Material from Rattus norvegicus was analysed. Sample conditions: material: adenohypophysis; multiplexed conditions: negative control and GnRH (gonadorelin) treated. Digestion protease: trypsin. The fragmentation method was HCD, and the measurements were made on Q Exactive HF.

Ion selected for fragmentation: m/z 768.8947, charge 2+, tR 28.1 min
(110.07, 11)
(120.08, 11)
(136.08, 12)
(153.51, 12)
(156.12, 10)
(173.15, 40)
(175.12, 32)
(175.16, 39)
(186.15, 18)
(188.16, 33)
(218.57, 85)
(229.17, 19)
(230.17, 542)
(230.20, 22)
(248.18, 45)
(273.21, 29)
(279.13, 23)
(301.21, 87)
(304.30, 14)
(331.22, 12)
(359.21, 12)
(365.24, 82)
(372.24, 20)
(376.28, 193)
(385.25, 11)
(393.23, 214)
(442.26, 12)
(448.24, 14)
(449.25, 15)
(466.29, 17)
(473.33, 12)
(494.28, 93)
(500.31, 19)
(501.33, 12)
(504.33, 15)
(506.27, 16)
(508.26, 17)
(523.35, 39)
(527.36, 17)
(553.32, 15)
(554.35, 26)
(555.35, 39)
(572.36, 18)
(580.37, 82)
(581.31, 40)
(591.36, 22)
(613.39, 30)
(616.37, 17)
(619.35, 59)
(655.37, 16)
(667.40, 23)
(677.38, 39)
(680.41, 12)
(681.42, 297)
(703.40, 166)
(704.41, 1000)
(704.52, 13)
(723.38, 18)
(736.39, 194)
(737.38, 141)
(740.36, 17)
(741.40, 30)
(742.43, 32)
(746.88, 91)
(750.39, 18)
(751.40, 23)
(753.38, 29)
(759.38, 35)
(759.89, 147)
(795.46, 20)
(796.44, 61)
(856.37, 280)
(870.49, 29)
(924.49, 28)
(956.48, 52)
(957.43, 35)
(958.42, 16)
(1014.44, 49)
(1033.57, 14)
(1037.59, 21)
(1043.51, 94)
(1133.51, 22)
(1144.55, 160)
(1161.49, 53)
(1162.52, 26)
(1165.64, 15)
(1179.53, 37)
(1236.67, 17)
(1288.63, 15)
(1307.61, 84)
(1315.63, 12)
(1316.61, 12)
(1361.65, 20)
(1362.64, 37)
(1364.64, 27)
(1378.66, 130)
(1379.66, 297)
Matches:
1) [TMT6plex]-YTSC[Carbamidomethyl]DTGFK[TMT6plex]	near certain, 99%
Molecular formula: C62[13C]8H107N13[15N]2O21S
Intensity explained: 40%
Protein match: Cytosolic purine 5'-nucleotidase (Nt5c2, D3ZMY7)
Residues: 178-186
Neutral mass: 1535.775 Da
Stretches of unproven order: none
Ions assigned: y1 376.28; y2 523.35; y3 580.37; y4 681.42; y5 796.44; y6 956.48; y7 1043.51; y8 1144.55; b1 393.23; b2 494.28; b3 581.31; b5 856.37; b7 1014.44; a1 365.24; a2 466.29; a3 553.32; prec-H2O++ 759.89; imm F 120.08; imm Y 136.08; cleaved tag 230.17